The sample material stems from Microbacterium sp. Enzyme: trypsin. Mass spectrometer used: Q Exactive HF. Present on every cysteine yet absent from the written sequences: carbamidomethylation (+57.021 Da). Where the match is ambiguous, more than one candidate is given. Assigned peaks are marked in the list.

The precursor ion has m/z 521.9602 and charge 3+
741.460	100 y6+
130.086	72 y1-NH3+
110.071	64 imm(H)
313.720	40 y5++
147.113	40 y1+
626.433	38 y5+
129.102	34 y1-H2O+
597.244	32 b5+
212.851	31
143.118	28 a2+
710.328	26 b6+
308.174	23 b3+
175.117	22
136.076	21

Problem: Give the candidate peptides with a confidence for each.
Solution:
1. VAHECILDLRPLK [99%]

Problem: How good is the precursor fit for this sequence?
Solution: m/z (calc) = 521.9607; error = -1.0 ppm.